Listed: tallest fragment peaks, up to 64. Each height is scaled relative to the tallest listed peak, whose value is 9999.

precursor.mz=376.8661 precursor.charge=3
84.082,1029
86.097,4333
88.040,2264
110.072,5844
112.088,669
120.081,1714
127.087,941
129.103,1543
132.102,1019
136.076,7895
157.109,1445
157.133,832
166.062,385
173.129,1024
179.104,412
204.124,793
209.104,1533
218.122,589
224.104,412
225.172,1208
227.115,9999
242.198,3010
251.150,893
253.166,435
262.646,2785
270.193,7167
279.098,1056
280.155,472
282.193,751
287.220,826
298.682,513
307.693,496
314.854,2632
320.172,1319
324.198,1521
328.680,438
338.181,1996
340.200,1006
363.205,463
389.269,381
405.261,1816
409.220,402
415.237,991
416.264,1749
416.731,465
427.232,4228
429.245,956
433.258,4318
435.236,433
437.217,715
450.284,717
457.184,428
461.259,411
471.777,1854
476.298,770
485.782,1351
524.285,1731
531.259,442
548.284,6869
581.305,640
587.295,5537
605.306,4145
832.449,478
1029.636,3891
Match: RIYDGPSIHA, 99%
Precursor mass error: +3.6 ppm; Backbone bonds with an ion: 7 of 9; Source protein: Cubilin (CUBN, O60494); Location: 1911-1920; Residues whose order the peaks leave open: R1-I2, H9-A10
Explained peaks: 86.097: immonium L/I | 88.040: immonium D | 110.072: immonium H | 112.088: immonium R-NH3 | 127.087: b2-NH3++ | 136.076: immonium Y | 209.104: y2-H2O | 227.115: y2 | 242.198: a2 | 251.150: internal-IH | 253.166: b2-NH3 | 262.646: y5++ | 270.193: b2 | 279.098: internal-YD | 320.172: internal-SIH-H2O | 338.181: internal-SIH | 340.200: y3 | 405.261: a3 | 409.220: y4-H2O | 427.232: y4 | 433.258: b3 | 435.236: internal-PSIH | 524.285: y5 | 531.259: b4-NH3 | 548.284: b4 | 581.305: y6 | 587.295: b5-H2O | 605.306: b5

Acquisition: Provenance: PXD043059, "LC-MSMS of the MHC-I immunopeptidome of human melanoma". Sample origin: Homo sapiens. Experimental condition: extract: MHC class I immunoprecipitated peptides. Prep note: protease digestion skipped. These spectra were measured on orbitrap.